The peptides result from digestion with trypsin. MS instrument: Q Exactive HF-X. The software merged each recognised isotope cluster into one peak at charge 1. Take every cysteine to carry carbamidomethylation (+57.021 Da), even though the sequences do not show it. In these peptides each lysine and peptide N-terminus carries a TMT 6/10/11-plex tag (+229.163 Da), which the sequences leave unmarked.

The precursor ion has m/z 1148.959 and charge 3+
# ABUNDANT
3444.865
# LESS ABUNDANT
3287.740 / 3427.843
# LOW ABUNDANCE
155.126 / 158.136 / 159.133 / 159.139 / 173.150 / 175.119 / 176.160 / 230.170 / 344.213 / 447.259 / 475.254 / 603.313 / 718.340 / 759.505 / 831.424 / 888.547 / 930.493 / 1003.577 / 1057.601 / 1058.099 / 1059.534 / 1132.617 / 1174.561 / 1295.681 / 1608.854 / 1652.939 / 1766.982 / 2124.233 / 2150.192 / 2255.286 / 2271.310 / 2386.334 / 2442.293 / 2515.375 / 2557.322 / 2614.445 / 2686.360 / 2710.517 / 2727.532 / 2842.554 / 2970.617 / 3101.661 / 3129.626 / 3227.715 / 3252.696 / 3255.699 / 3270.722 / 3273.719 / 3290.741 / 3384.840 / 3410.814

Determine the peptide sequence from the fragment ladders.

Precursor: m/z 1148.959; charge: 3+; neutral mass: 3443.855 Da.

y ladder from the C-terminus, baseline water + proton = 19.018:
y1 175.119: +156.101 = R
y? 759.505: +584.386 = an unassigned stretch
y? 888.547: +129.042 = E
y? 1003.577: +115.030 = D
y? 1132.617: +129.040 = E
y? 1295.681: +163.064 = Y
y? 1652.939: +357.258 = K(+229.16)
y? 1766.982: +114.043 = N
y? 2124.233: +357.251 = K(+229.16)
y? 2271.310: +147.077 = F
y? 2386.334: +115.024 = D
y? 2515.375: +129.041 = E
y? 2614.445: +99.070 = V
y? 2727.532: +113.087 = L/I
y? 2842.554: +115.022 = D
y? 2970.617: +128.063 = Q
y? 3101.661: +131.044 = M
The whole peptide (MH+) lies 343.20 above the last y ion, matching N with the terminal +229.16

b series, reading in from the N-terminus, initial value a proton (1.007):
b1 344.213: +343.206 = N with the terminal +229.16
b2 475.254: +131.041 = M
b3 603.313: +128.059 = Q
b4 718.340: +115.027 = D
b5 831.424: +113.084 = L/I
b6 930.493: +99.069 = V
b7 1059.534: +129.041 = E
b8 1174.561: +115.027 = D
b? 2150.192: +975.631 = an unassigned stretch
b? 2442.293: +292.101 = a gap (could be E + Y, in either order)
b? 2557.322: +115.029 = D
b? 2686.360: +129.038 = E

Sequence with mass gaps: NMQDLVEDFKNKYEDE[gap 584.386]R. Each L may be isoleucine.

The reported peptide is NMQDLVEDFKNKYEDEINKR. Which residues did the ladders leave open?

Gap 584.386 -> INK[TMT6plex] (584.385)
Peptide mass: 3443.853 Da (calculated).

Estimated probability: 99%
Marked peaks: 175.119 [y1 +R], 759.505 [y4 +INK], 888.547 [y5 +E], 1003.577 [y6 +D], 1132.617 [y7 +E], 1295.681 [y8 +Y], 1652.939 [y9 +K], 1766.982 [y10 +N], 2124.233 [y11 +K], 2271.310 [y12 +F], 2386.334 [y13 +D], 2515.375 [y14 +E], 2614.445 [y15 +V], 2727.532 [y16 +L], 2842.554 [y17 +D], 2970.617 [y18 +Q], 3101.661 [y19 +M], 344.213 [b1 +N], 475.254 [b2 +M], 603.313 [b3 +Q], 718.340 [b4 +D], 831.424 [b5 +L], 930.493 [b6 +V], 1059.534 [b7 +E], 1174.561 [b8 +D], 2150.192 [b12], 2442.293 [b14 +YE], 2557.322 [b15 +D], 2686.360 [b16 +E], 2710.517 [y16-NH3], 447.259 [a2], 3444.865 [prec], 230.170 [tag ion]